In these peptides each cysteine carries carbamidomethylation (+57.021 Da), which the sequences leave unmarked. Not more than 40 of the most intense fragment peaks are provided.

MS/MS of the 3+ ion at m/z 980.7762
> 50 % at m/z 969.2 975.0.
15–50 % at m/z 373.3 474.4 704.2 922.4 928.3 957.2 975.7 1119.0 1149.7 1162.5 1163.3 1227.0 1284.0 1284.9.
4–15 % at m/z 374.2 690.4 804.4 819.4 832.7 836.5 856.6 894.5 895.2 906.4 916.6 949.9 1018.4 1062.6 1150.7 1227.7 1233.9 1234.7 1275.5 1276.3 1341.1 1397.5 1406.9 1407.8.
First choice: ASTNNESSN[+0.9840]HSFGSLGSLSDKESETPEK
How sure: medium
Also possible: ASTNNESSNHSFGSLGSLSDKESETPEK isolated at M+1, very low
The extra dalton could be deamidation or an isotope peak.
Peak identities (top candidate): 373.3 (y_3), 474.4 (y_4), 690.4 (y_6), 704.2 (y_13++), 819.4 (y_7), 832.7 (y_16++), 906.4 (y_17++ or b_9), 928.3 (y_26+++), 949.9 (y_18++), 957.2 (y_27+++), 975.0 (prec-H2O+++), 1018.4 (y_19++), 1062.6 (y_9), 1119.0 (y_21++), 1149.7 (y_10), 1150.7 (y_10 iso1), 1162.5 (y_22++), 1227.0 (y_23++), 1341.1 (y_25++), 1406.9 (y_13), 1407.8 (y_13 iso1)

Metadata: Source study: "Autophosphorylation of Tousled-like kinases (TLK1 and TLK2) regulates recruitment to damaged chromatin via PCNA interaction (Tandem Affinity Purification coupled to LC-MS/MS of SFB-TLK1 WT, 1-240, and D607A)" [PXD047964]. This one is from Homo sapiens. Conditions of this sample: strain: HEK293T; material: cells; treatment: tandem affinity purification with SFB-TLK1 bait; extract: streptavidin and S-protein affinity purified complexes. The protein sample was treated with trypsin for digestion. The data come from Orbitrap Fusion Lumos. Fragment tolerance: 0.5 m/z.